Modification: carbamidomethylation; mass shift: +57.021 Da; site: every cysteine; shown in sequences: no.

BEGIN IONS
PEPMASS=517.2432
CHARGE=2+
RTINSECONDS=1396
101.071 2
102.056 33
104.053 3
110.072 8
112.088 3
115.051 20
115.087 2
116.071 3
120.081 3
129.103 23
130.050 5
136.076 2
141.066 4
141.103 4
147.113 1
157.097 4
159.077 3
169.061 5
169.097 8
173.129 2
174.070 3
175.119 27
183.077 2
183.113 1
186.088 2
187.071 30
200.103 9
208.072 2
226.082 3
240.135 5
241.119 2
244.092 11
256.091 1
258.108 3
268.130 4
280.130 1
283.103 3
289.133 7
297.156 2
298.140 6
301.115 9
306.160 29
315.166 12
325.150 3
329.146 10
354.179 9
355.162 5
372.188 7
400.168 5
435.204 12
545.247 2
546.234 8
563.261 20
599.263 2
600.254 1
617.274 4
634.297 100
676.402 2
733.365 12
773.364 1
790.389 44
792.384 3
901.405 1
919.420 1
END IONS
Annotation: {"y1": 175.119, "y2": 306.160, "y3": 435.204, "y4": 563.261, "y5": 634.297, "y6": 733.365, "y7": 790.389, "y8": 919.420, "b2": 115.051, "b3": 244.092, "b4": 301.115, "y2-NH3": 289.133, "y4-H2O": 545.247, "y4-NH3": 546.234, "y5-NH3": 617.274, "y7-NH3": 773.364, "b3-H2O": 226.082, "b4-H2O": 283.103, "internal GV-CO": 129.103, "internal GV": 157.097, "internal GE-CO": 159.077, "internal GE-H2O": 169.061, "internal GE": 187.071, "internal AQ": 200.103, "internal QE": 258.108, "internal AQE": 329.146, "imm. Q": 101.071, "imm. E": 102.056, "imm. M": 104.053, "imm. R-NH3": 112.088}
Best hit: GGEGVAQEMR, probability 0.99
Modifications: none
Chemical formula: C40H68N14O16S
Theoretical neutral mass: 1032.4658 Da
Intensity explained: 78%
Backbone bonds with an ion: 8 of 9
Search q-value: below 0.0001
Protein match: Methyl-accepting chemotaxis protein (HMPREF9195_00557, A0AA87TFQ9)
Protein positions: 635-644
Stretches of unproven order: none

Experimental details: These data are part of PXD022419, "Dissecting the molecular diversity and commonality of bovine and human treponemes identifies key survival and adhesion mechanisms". Sample details: material: cell pellet. The proteins were cleaved with trypsin. The measurements were made on Q Exactive.